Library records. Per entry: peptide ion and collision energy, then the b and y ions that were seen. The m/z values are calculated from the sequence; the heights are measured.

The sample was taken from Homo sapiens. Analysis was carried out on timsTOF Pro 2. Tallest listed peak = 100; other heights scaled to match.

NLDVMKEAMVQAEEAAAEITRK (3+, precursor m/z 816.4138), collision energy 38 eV
mz 873.94 abund 100 = y(16)^2+
mz 1003.51 abund 83 = y(18)^2+
mz 559.30 abund 80 = y(10)^2+
mz 343.16 abund 79 = b(3)
mz 1032.49 abund 74 = b(9)
mz 404.26 abund 68 = y(3)
mz 430.25 abund 68 = y(8)^2+
mz 451.23 abund 67 = b(8)^2+
mz 1053.04 abund 62 = y(19)^2+
mz 708.38 abund 61 = y(13)^2+
mz 566.28 abund 58 = b(10)^2+
mz 830.41 abund 57 = b(7)
mz 665.83 abund 54 = b(12)^2+
mz 809.42 abund 53 = y(15)^2+
mz 788.46 abund 51 = y(7)
mz 901.43 abund 51 = b(17)^2+
mz 658.84 abund 49 = y(12)^2+
mz 494.77 abund 48 = y(9)^2+
mz 730.35 abund 48 = b(13)^2+
mz 830.39 abund 48 = b(15)^2+
mz 573.27 abund 47 = b(5)
mz 988.54 abund 47 = y(9)
mz 442.23 abund 47 = b(4)
mz 859.50 abund 46 = y(8)
mz 303.21 abund 45 = y(2)
mz 901.44 abund 45 = b(8)
mz 228.13 abund 44 = b(2)
mz 701.37 abund 42 = b(6)
mz 865.91 abund 42 = b(16)^2+
mz 937.99 abund 41 = y(17)^2+
mz 646.39 abund 36 = y(5)
mz 630.31 abund 35 = b(11)^2+
mz 1259.61 abund 35 = b(11)
mz 1110.55 abund 34 = y(20)^2+
mz 1131.55 abund 33 = b(10)
mz 517.35 abund 32 = y(4)
mz 717.43 abund 29 = y(6)
mz 1330.65 abund 28 = b(12)
mz 1188.62 abund 26 = y(11)
mz 1316.68 abund 19 = y(12)
mz 516.75 abund 16 = b(9)^2+
mz 1117.58 abund 10 = y(10)

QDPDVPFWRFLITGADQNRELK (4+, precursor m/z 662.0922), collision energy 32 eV
mz 808.42 abund 100 = b(13)^2+
mz 515.77 abund 89 = y(9)^2+
mz 1046.06 abund 83 = y(17)^2+
mz 787.44 abund 73 = y(6)
mz 487.26 abund 67 = y(8)^2+
mz 622.83 abund 59 = y(11)^2+
mz 924.00 abund 58 = y(15)^2+
mz 1129.06 abund 58 = b(19)^2+
mz 973.51 abund 54 = y(8)
mz 566.29 abund 53 = y(10)^2+
mz 451.74 abund 49 = y(7)^2+
mz 244.09 abund 49 = b(2)
mz 830.96 abund 47 = y(14)^2+
mz 545.34 abund 44 = y(4)
mz 1030.53 abund 38 = y(9)
mz 902.47 abund 30 = y(7)
mz 659.38 abund 27 = y(5)

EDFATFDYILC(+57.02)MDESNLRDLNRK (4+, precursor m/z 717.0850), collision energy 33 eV
mz 882.43 abund 100 = y(14)^2+
mz 745.87 abund 87 = y(12)^2+
mz 825.89 abund 72 = y(13)^2+
mz 938.97 abund 53 = y(15)^2+
mz 558.32 abund 43 = y(9)^2+
mz 989.39 abund 42 = b(8)
mz 622.84 abund 26 = y(10)^2+
mz 680.35 abund 25 = y(11)^2+
mz 826.33 abund 21 = b(7)
mz 1020.50 abund 21 = y(16)^2+
mz 711.30 abund 19 = b(6)
mz 303.21 abund 18 = y(2)
mz 463.18 abund 18 = b(4)
mz 392.15 abund 16 = b(3)
mz 1151.55 abund 16 = y(18)^2+
mz 514.80 abund 16 = y(8)^2+
mz 530.34 abund 16 = y(4)
mz 1202.08 abund 13 = y(19)^2+
mz 564.23 abund 13 = b(5)
mz 645.37 abund 13 = y(5)
mz 1215.56 abund 13 = b(10)
mz 245.08 abund 12 = b(2)
mz 1102.47 abund 11 = b(9)
mz 1078.02 abund 10 = y(17)^2+
mz 801.47 abund 10 = y(6)
mz 1244.67 abund 5 = y(10)

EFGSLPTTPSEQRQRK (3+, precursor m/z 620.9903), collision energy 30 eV
mz 664.36 abund 100 = y(11)^2+
mz 720.90 abund 28 = y(12)^2+
mz 764.42 abund 22 = y(13)^2+
mz 833.40 abund 20 = b(8)
mz 421.17 abund 19 = b(4)
mz 866.46 abund 19 = y(15)^2+
mz 792.93 abund 18 = y(14)^2+
mz 565.31 abund 17 = y(9)^2+
mz 715.43 abund 16 = y(5)
mz 514.78 abund 16 = y(8)^2+
mz 615.83 abund 14 = y(10)^2+
mz 534.26 abund 11 = b(5)
mz 1028.56 abund 8 = y(8)

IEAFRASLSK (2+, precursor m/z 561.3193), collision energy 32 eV
mz 888.49 abund 100 = b(8)
mz 879.50 abund 58 = y(8)
mz 775.41 abund 57 = b(7)
mz 975.53 abund 55 = b(9)
mz 243.13 abund 52 = b(2)
mz 1008.55 abund 49 = y(9)
mz 505.30 abund 46 = y(5)
mz 688.38 abund 42 = b(6)
mz 234.14 abund 41 = y(2)
mz 314.17 abund 33 = b(3)
mz 434.26 abund 32 = y(4)
mz 617.34 abund 32 = b(5)
mz 808.47 abund 27 = y(7)
mz 347.23 abund 21 = y(3)
mz 461.24 abund 19 = b(4)
mz 661.40 abund 9 = y(6)

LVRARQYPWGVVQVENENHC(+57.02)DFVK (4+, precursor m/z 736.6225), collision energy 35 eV
mz 713.41 abund 100 = b(12)^2+
mz 614.34 abund 83 = b(10)^2+
mz 948.52 abund 81 = b(16)^2+
mz 460.21 abund 77 = y(7)^2+
mz 403.19 abund 75 = y(6)^2+
mz 826.97 abund 62 = b(14)^2+
mz 393.25 abund 60 = y(3)
mz 695.81 abund 53 = y(11)^2+
mz 777.44 abund 49 = b(13)^2+
mz 668.31 abund 48 = y(5)
mz 1138.59 abund 48 = b(19)^2+
mz 858.90 abund 39 = y(14)^2+
mz 596.40 abund 37 = b(5)
mz 581.75 abund 37 = y(9)^2+
mz 759.84 abund 35 = y(12)^2+
mz 887.41 abund 35 = y(15)^2+
mz 1048.45 abund 32 = y(8)
mz 1013.04 abund 30 = b(17)^2+
mz 1162.49 abund 25 = y(9)
mz 1218.60 abund 22 = b(20)^2+
mz 1291.54 abund 18 = y(10)
mz 891.49 abund 12 = b(15)^2+
mz 805.37 abund 11 = y(6)

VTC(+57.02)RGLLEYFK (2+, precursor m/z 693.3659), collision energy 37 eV
mz 929.49 abund 100 = b(8)
mz 1092.55 abund 73 = b(9)
mz 699.37 abund 71 = y(5)
mz 517.26 abund 65 = b(4)
mz 869.48 abund 53 = y(7)
mz 457.24 abund 46 = y(3)
mz 800.44 abund 44 = b(7)
mz 574.28 abund 43 = b(5)
mz 687.36 abund 34 = b(6)
mz 294.18 abund 31 = y(2)
mz 586.29 abund 28 = y(4)
mz 1239.62 abund 5 = b(10)

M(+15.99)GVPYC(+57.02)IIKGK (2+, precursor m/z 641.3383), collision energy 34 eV
mz 332.23 abund 100 = y(3)
mz 304.13 abund 84 = b(3)
mz 881.49 abund 59 = y(7)
mz 564.25 abund 48 = b(5)
mz 978.54 abund 47 = y(8)
mz 445.31 abund 40 = y(4)
mz 718.43 abund 28 = y(6)

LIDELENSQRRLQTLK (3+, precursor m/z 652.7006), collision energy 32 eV
mz 865.46 abund 100 = y(14)^2+
mz 922.01 abund 41 = y(15)^2+
mz 798.43 abund 40 = b(13)^2+
mz 622.37 abund 35 = y(10)^2+
mz 686.89 abund 30 = y(11)^2+
mz 565.34 abund 28 = y(9)^2+
mz 227.18 abund 28 = b(2)
mz 713.37 abund 27 = b(6)
mz 807.95 abund 27 = y(13)^2+
mz 584.33 abund 26 = b(5)
mz 602.39 abund 25 = y(5)
mz 848.95 abund 24 = b(14)^2+
mz 743.43 abund 24 = y(12)^2+
mz 914.45 abund 14 = b(8)

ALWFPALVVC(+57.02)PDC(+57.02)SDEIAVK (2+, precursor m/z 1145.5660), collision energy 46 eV
mz 371.21 abund 100 = b(3)
mz 898.52 abund 97 = b(8)
mz 518.28 abund 86 = b(4)
mz 1133.51 abund 80 = y(10)
mz 799.45 abund 70 = b(7)
mz 430.30 abund 61 = y(4)
mz 1157.62 abund 51 = b(10)
mz 1392.61 abund 51 = y(12)
mz 1293.54 abund 49 = y(11)
mz 997.59 abund 35 = b(9)
mz 1254.67 abund 26 = b(11)

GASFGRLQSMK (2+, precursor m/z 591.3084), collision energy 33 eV
mz 278.15 abund 100 = y(2)
mz 365.19 abund 96 = y(3)
mz 363.17 abund 91 = b(4)
mz 817.43 abund 84 = b(8)
mz 1053.55 abund 83 = y(9)
mz 904.46 abund 77 = b(9)
mz 1035.50 abund 77 = b(10)
mz 966.52 abund 73 = y(8)
mz 576.29 abund 67 = b(6)
mz 819.45 abund 65 = y(7)
mz 606.33 abund 52 = y(5)
mz 689.37 abund 50 = b(7)
mz 762.43 abund 48 = y(6)

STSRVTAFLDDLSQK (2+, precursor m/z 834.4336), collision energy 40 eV
mz 475.29 abund 100 = y(4)
mz 850.44 abund 94 = b(8)
mz 632.34 abund 76 = b(6)
mz 275.17 abund 75 = y(2)
mz 1306.66 abund 74 = b(12)
mz 703.37 abund 72 = b(7)
mz 590.31 abund 70 = y(5)
mz 1236.65 abund 62 = y(11)
mz 965.49 abund 58 = y(8)
mz 362.20 abund 57 = y(3)
mz 1193.58 abund 51 = b(11)
mz 531.29 abund 45 = b(5)
mz 963.53 abund 37 = b(9)
mz 1521.75 abund 27 = b(14)
mz 1078.55 abund 21 = b(10)

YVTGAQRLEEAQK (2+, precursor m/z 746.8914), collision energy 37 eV
mz 1230.64 abund 100 = y(11)
mz 1147.57 abund 84 = b(10)
mz 1018.53 abund 78 = b(9)
mz 717.38 abund 68 = y(6)
mz 1346.67 abund 55 = b(12)
mz 1129.60 abund 45 = y(10)
mz 1218.61 abund 33 = b(11)

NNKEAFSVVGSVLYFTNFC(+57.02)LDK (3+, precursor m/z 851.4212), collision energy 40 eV
mz 1044.48 abund 100 = y(8)
mz 262.14 abund 92 = y(2)
mz 567.28 abund 84 = b(11)^2+
mz 495.26 abund 82 = b(9)^2+
mz 660.82 abund 81 = y(10)^2+
mz 535.25 abund 70 = y(4)
mz 449.21 abund 67 = y(7)^2+
mz 486.23 abund 66 = b(4)
mz 753.87 abund 65 = y(12)^2+
mz 1232.63 abund 57 = b(12)
mz 754.89 abund 56 = b(14)^2+
mz 796.37 abund 54 = y(6)
mz 1133.56 abund 53 = b(11)
mz 1345.71 abund 52 = b(13)
mz 1207.55 abund 51 = y(9)
mz 890.44 abund 49 = b(8)
mz 673.36 abund 46 = b(13)^2+
mz 604.28 abund 43 = y(9)^2+
mz 897.41 abund 42 = y(7)
mz 828.43 abund 41 = b(15)^2+
mz 616.82 abund 40 = b(12)^2+
mz 357.19 abund 38 = b(3)
mz 557.27 abund 38 = b(5)
mz 1662.82 abund 33 = y(14)
mz 375.22 abund 32 = y(3)
mz 1320.63 abund 30 = y(10)
mz 1046.53 abund 29 = b(10)
mz 1563.75 abund 27 = y(13)
mz 682.32 abund 26 = y(5)
mz 791.37 abund 25 = b(7)
mz 704.34 abund 17 = b(6)
mz 989.51 abund 12 = b(9)
mz 1162.59 abund 12 = y(20)^2+